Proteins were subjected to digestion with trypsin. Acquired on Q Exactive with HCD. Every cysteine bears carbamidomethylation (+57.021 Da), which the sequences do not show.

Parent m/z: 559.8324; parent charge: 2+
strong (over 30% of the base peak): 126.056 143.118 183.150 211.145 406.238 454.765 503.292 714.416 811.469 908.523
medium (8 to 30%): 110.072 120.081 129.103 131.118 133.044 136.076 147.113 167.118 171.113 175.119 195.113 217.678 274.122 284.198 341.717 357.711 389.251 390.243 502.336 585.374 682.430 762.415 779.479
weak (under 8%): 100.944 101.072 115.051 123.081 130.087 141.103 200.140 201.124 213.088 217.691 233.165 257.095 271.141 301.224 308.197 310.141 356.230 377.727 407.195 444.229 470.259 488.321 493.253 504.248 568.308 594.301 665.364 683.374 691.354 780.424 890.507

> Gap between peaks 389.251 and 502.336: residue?
That is a gap of 113.085, so it matches leucine or isoleucine (L/I) (residue mass 113.084).

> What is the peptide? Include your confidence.
1. LPPPPDIK(gg)K (0.99)

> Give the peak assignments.
908.52 y7, 183.15 a2, 406.24 y6(2+), 454.77 y7(2+), 811.47 y6, 211.15 b2, 503.29 y8(2+), 714.42 y5, 129.10 y1-H2O, 389.25 y2, 195.11 PP internal, 147.11 y1, 502.34 y3, 357.71 y5(2+), 167.12 PP-CO internal, 762.42 PPPDIK(gg) internal, 407.20 PPPD internal, 890.51 y7-H2O, 130.09 y1-NH3, 308.20 b3, 568.31 PDIK(gg) internal, 665.36 PPDIK(gg) internal, 213.09 PD internal, 310.14 PPD internal, 504.25 PPPPD internal, 356.23 IK(gg) internal

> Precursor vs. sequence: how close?
The calculated value is m/z 559.8320, and the resulting error is +0.6 ppm.

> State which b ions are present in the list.
b2 and b3.